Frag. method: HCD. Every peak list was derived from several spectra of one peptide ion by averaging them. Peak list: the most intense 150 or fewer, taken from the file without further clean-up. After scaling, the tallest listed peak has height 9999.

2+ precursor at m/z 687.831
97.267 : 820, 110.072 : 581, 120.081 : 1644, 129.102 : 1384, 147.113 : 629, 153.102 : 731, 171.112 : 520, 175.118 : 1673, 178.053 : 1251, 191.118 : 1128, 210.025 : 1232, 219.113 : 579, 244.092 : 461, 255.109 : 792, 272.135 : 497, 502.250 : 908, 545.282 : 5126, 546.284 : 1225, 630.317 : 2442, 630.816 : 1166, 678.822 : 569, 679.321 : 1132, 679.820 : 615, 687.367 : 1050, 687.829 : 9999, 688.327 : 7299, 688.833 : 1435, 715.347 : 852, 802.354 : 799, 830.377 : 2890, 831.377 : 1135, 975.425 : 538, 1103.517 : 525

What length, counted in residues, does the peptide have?
Residue count: 10.

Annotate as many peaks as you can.
175.118  y1
255.109  b2-NH3
272.135  b2
545.282  y4
546.284  y4 isotope
630.317  y9^2+
630.816  y9^2+ isotope
678.822  prec-H2O^2+
679.321  prec-NH3^2+
679.820  prec-NH3^2+ isotope
687.829  prec^2+
688.327  prec^2+ isotope
688.833  prec^2+ 2nd isotope
715.347  b5
830.377  b6
831.377  b6 isotope
975.425  y7
1103.517  y8

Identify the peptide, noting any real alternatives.
1. DRKWEDSPWR	secure, 99%

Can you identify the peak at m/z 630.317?
m/z 630.317 is assigned as y9^2+, that is, the last 9 residues (RKWEDSPWR), charge 2+.

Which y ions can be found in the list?
y1, y4, y7, y8 and y9.